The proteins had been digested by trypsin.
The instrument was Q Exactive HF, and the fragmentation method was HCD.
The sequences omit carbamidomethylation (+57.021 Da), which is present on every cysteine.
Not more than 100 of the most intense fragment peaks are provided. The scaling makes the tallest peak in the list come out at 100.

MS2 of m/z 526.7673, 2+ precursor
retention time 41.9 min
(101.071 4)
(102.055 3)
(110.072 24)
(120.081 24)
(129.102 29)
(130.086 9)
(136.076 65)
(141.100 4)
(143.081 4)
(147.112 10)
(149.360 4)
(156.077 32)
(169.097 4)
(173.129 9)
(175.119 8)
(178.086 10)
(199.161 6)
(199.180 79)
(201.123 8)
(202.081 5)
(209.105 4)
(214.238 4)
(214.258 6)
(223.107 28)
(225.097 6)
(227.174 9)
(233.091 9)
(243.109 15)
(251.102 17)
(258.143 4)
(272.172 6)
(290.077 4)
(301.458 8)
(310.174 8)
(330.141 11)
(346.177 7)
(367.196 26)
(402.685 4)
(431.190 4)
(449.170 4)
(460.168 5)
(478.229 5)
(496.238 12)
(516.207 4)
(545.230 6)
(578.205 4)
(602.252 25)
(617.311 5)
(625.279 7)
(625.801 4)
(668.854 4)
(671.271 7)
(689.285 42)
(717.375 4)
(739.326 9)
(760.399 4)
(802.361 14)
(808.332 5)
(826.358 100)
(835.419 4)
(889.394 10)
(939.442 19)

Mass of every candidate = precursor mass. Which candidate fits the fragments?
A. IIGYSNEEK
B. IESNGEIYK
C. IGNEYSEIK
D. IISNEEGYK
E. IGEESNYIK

D - IISNEEGYK.

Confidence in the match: 99%
Fragment matches:
| m/z | ion |
|---|---|
| 102.055 | Imm-E |
| 129.102 | y1-H2O |
| 130.086 | y1-NH3 |
| 136.076 | Imm-Y |
| 147.112 | y1 |
| 173.129 | int. IS-CO |
| 199.180 | a2 |
| 201.123 | int. IS |
| 202.081 | int. SN |
| 227.174 | b2 |
| 310.174 | y2 |
| 367.196 | y3 |
| 460.168 | int. SNEE |
| 478.229 | y4-H2O |
| 496.238 | y4 |
| 625.279 | y5 |
| 739.326 | y6 |
| 808.332 | y7-H2O |
| 826.358 | y7 |
| 889.394 | b8-NH3 |
| 939.442 | y8 |